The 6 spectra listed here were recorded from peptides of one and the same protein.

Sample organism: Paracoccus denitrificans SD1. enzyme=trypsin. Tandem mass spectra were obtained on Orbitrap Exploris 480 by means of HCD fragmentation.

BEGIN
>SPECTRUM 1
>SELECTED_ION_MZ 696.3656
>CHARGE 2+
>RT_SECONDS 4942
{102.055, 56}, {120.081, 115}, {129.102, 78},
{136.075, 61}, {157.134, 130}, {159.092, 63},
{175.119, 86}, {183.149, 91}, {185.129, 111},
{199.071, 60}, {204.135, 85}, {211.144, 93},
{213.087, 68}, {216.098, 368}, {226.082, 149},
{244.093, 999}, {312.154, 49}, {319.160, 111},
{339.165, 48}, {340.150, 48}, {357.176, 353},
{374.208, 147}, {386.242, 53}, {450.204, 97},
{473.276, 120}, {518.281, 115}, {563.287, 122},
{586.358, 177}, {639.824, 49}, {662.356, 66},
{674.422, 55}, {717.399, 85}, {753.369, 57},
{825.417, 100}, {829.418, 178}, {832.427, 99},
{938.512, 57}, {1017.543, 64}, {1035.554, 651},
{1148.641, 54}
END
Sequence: NEIPLYVLMDGK
P(correct): 99%
Competing matches: nothing close
Annotated peaks: 102.055 (imm(E)), 129.102 (y1-H2O+), 136.075 (imm(Y)), 183.149 (internal-IP-CO), 204.135 (y2+), 211.144 (internal-IP), 216.098 (a2+), 226.082 (b2-H2O+), 244.093 (b2+), 319.160 (y3+), 339.165 (b3-H2O+), 340.150 (b3-NH3+), 357.176 (b3+), 374.208 (internal-PLY), 450.204 (y4+), 473.276 (internal-PLYV), 518.281 (y9++), 563.287 (y5+), 586.358 (internal-PLYVL), 662.356 (y6+), 717.399 (internal-PLYVLM), 825.417 (y7+), 938.512 (y8+), 1017.543 (y9-H2O+), 1035.554 (y9+), 1148.641 (y10+)

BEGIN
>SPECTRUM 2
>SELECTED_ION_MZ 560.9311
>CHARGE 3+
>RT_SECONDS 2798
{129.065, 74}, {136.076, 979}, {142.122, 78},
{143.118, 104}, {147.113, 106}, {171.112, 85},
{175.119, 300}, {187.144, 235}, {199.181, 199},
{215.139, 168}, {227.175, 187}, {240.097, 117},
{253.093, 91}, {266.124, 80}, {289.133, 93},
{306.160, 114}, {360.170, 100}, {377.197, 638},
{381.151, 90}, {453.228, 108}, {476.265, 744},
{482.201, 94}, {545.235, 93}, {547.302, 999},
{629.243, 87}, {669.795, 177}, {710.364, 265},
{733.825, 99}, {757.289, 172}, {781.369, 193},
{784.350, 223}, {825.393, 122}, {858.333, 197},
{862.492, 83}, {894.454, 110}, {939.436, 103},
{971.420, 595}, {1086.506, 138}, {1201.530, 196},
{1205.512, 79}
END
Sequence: ITGAHDFNDYAVAMR
P(correct): 99%
Competing matches: nothing close
Annotated peaks: 129.065 (internal-GA), 136.076 (imm(Y)), 143.118 (internal-AV-CO), 171.112 (internal-AV), 175.119 (y1+), 187.144 (a2+), 215.139 (b2+), 253.093 (internal-HD), 266.124 (internal-GAH), 289.133 (y2-NH3+), 306.160 (y2+), 360.170 (y3-NH3+), 377.197 (y3+), 381.151 (internal-GAHD), 476.265 (y4+), 547.302 (y5+), 669.795 (y11++), 710.364 (y6+), 733.825 (y13++), 784.350 (y14++), 825.393 (y7+), 939.436 (y8+), 971.420 (b9+), 1086.506 (y9+), 1201.530 (y10+), 1205.512 (b11+)

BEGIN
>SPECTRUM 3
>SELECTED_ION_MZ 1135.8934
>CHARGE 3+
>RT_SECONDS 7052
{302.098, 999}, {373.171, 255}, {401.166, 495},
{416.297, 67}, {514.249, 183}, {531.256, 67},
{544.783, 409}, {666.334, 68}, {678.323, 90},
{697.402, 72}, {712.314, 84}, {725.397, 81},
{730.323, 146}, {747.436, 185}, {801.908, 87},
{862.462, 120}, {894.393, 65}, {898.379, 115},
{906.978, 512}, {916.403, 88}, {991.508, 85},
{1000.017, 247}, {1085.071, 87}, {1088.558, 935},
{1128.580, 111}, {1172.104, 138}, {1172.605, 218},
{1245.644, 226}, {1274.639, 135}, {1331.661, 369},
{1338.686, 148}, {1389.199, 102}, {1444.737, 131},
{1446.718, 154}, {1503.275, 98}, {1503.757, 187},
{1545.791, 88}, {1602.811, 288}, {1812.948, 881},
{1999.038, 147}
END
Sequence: DADVLDTWFSSGLWPIGTLGWPEDTTELRK
P(correct): 99%
Competing matches: nothing close
Annotated peaks: 302.098 (b3+), 373.171 (a4+), 401.166 (b4+), 416.297 (y3+), 514.249 (b5+), 544.783 (y9++), 666.334 (y11++), 712.314 (b7-H2O+), 730.323 (b7+), 747.436 (y6+), 801.908 (y14++), 862.462 (y7+), 906.978 (y16++), 916.403 (b8+), 991.508 (y8+), 1000.017 (y17++), 1085.071 (y19++), 1088.558 (y9+), 1128.580 (y20++), 1172.104 (y21++), 1172.605 (y21++ isotope), 1245.644 (y22++), 1274.639 (y10+), 1331.661 (y11+), 1338.686 (y23++), 1389.199 (y24++), 1444.737 (y12+), 1446.718 (y25++), 1545.791 (y13+), 1602.811 (y14+), 1812.948 (y16+), 1999.038 (y17+)

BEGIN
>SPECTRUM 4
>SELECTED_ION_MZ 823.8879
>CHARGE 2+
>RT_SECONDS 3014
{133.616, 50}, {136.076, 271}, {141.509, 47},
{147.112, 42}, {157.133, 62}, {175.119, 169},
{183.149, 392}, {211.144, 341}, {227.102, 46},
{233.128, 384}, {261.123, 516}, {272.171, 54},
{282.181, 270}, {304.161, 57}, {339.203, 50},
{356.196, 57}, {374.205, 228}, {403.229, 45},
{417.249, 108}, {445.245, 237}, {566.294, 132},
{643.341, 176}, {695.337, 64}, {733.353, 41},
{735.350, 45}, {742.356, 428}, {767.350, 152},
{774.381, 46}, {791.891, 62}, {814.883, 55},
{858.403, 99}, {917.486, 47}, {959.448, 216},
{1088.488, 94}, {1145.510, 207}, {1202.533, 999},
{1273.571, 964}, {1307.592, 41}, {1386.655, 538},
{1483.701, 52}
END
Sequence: YPLAGGETYEYVER
P(correct): 99%
Competing matches: nothing close
Annotated peaks: 136.076 (imm(Y)), 175.119 (y1+), 183.149 (internal-PL-CO), 211.144 (internal-PL), 233.128 (a2+), 261.123 (b2+), 282.181 (internal-PLA), 304.161 (y2+), 339.203 (internal-PLAG), 356.196 (b3-H2O+), 374.205 (b3+), 403.229 (y3+), 417.249 (a4+), 445.245 (b4+), 566.294 (y4+), 695.337 (y5+), 733.353 (y13-H2O++), 742.356 (y13++), 814.883 (precursor-H2O++), 858.403 (y6+), 959.448 (y7+), 1088.488 (y8+), 1145.510 (y9+), 1202.533 (y10+), 1273.571 (y11+), 1386.655 (y12+), 1483.701 (y13+)

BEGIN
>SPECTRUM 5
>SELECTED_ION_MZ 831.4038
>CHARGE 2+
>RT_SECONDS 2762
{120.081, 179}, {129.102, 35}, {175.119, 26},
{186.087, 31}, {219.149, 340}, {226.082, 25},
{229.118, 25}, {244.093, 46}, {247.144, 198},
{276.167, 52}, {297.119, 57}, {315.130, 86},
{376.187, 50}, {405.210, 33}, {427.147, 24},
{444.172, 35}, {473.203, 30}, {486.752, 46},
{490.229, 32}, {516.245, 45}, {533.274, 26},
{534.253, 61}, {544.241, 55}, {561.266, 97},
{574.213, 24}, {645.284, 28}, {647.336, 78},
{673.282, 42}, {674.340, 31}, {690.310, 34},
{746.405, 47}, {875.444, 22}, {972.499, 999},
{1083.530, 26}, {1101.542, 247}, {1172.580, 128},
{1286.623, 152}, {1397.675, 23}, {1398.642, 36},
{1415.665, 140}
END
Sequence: FVENAEPEVIEETR
P(correct): 99%
Competing matches: nothing close
Annotated peaks: 120.081 (imm(F)), 175.119 (y1+), 186.087 (internal-NA), 219.149 (a2+), 226.082 (internal-EN-H2O), 229.118 (internal-VE), 244.093 (internal-EN), 247.144 (b2+), 276.167 (y2+), 297.119 (internal-ENA-H2O), 315.130 (internal-ENA), 376.187 (b3+), 405.210 (y3+), 444.172 (internal-ENAE), 473.203 (b4-NH3+), 486.752 (y8++), 490.229 (b4+), 516.245 (y4-H2O+), 533.274 (a5+), 534.253 (y4+), 544.241 (b5-NH3+), 561.266 (b5+), 647.336 (y5+), 673.282 (b6-NH3+), 690.310 (b6+), 746.405 (y6+), 875.444 (y7+), 972.499 (y8+), 1083.530 (y9-H2O+), 1101.542 (y9+), 1172.580 (y10+), 1286.623 (y11+), 1398.642 (y12-NH3+), 1415.665 (y12+)

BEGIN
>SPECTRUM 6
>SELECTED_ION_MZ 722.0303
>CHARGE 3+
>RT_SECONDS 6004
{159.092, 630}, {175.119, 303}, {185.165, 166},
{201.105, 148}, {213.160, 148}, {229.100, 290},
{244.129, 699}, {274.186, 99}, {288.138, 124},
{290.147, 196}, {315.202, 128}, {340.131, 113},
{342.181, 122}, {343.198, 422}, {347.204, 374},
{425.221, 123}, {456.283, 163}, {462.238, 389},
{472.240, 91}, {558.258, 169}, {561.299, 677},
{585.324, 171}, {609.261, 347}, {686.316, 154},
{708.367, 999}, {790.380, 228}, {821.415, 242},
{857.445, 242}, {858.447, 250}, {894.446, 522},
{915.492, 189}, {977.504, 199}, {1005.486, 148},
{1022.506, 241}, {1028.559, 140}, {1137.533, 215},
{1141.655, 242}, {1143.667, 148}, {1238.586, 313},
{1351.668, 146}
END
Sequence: SGVVIEPMLTDQWFVDTAR
P(correct): 99%
Competing matches: nothing close
Annotated peaks: 159.092 (imm(W)), 175.119 (y1+), 185.165 (internal-VI-CO), 201.105 (internal-PM-CO), 213.160 (internal-VI), 229.100 (internal-PM), 244.129 (b3+), 315.202 (a4+), 343.198 (b4+), 347.204 (y3+), 456.283 (b5+), 558.258 (internal-PMLTD), 561.299 (y5+), 585.324 (b6+), 686.316 (internal-PMLTDQ), 708.367 (y6+), 790.380 (y13++), 894.446 (y7+), 1005.486 (y8-NH3+), 1022.506 (y8+), 1137.533 (y9+), 1238.586 (y10+), 1351.668 (y11+)

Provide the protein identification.
Valine--tRNA ligase (valS, A1B4H8).

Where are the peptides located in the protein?
YPLAGGETYEYVER (216-229), ITGAHDFNDYAVAMR (309-323), NEIPLYVLMDGK (324-335), SGVVIEPMLTDQWFVDTAR (432-450), DADVLDTWFSSGLWPIGTLGWPEDTTELRK (604-633), FVENAEPEVIEETR (994-1007).

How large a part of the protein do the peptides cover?
104 out of 1030 residues (10%).